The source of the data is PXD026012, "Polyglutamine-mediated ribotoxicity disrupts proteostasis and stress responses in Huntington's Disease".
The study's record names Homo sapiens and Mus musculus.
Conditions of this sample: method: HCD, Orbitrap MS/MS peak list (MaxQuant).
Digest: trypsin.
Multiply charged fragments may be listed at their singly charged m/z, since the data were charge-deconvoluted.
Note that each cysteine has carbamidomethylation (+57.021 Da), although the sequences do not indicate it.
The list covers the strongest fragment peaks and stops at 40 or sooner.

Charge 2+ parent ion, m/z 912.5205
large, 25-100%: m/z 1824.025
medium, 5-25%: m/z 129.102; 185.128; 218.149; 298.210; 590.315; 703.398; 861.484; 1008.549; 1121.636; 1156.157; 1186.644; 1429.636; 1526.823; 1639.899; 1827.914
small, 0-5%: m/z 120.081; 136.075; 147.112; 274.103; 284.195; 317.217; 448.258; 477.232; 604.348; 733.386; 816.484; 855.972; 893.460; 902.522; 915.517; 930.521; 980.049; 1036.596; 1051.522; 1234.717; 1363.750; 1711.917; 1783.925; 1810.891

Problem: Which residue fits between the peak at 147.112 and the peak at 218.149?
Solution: Taking the difference yields 71.037, in agreement with alanine (A), residue mass 71.037.

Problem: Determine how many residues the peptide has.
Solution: 16 residues long.

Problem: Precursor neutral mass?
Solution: Evaluating 2 × (m/z − 1.00728) gives 1823.026 Da.

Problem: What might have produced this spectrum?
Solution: {"IAIYELLFKEGVMVAK": "99%"}

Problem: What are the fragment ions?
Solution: 147.112 (y(1)+), 218.149 (y(2)+), 317.217 (y(3)+), 448.258 (y(4)+), 604.348 (y(6)+), 733.386 (y(7)+), 861.484 (y(8)+), 1008.549 (y(9)+), 1121.636 (y(10)+), 1234.717 (y(11)+), 1363.750 (y(12)+), 1526.823 (y(13)+), 1639.899 (y(14)+), 855.972 (y(15)++), 185.128 (b(2)+), 298.210 (b(3)+), 590.315 (b(5)+), 703.398 (b(6)+), 816.484 (b(7)+), 129.102 (y(1)-H2O+), 1824.025 (prec+), 477.232 (int(AIYE)), 120.081 (Imm-F), 136.075 (Imm-Y)